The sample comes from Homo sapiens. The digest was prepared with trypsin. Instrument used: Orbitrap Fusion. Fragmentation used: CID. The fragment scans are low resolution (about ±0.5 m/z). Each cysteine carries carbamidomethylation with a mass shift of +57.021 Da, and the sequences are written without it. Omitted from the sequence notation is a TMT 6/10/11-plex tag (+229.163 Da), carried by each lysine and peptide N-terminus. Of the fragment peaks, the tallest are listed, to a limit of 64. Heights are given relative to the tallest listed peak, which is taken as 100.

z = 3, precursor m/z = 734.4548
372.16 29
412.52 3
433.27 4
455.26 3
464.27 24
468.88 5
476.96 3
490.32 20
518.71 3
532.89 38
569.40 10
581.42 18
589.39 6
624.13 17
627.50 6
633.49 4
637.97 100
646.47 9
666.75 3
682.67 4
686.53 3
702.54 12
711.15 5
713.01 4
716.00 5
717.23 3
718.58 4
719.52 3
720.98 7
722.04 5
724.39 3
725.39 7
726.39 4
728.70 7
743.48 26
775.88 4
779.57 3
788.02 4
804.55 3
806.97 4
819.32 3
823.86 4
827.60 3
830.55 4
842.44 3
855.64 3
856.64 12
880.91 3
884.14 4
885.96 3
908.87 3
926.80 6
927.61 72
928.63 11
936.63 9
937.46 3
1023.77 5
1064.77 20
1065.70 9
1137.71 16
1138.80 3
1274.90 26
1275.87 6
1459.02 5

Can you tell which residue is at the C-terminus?
Lysine [K].

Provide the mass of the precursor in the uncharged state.
The expression (m/z − 1.00728) × 3 evaluates to 2200.343 Da.

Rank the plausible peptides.
RLQPVLQPLPSPGVGGK, probability 99%

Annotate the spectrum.
y6^2+ (372.16), y2 (433.27), y8^2+ (464.27), b6^2+ (468.88), y3 (490.32), b7^2+ (532.89), y10^2+ (569.40), b8^2+ (581.42), y4 (589.39), b3 (627.50), y11^2+ (633.49), b9^2+ (637.97), y5 (646.47), b10^2+ (686.53), b4 (724.39), y6 (743.48), y14^2+ (788.02), b13^2+ (806.97), y7 (830.55), b14^2+ (856.64), y8 (927.61), y8 isotope (928.63), b6 (936.63), b6 isotope (937.46), b7 (1064.77), b7 isotope (1065.70), y10 (1137.71), y10 isotope (1138.80), b9 (1274.90), b9 isotope (1275.87), b11 (1459.02)

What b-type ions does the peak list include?
b3, b4, b6, b7, b8, b9, b10, b11, b13 and b14.

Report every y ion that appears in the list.
y2, y3, y4, y5, y6, y7, y8, y10, y11 and y14.

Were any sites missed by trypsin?
Total missed: 1 (after R1).

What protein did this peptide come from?
Collagen alpha-3(VI) chain (COL6A3, P12111), residues 1215 to 1231.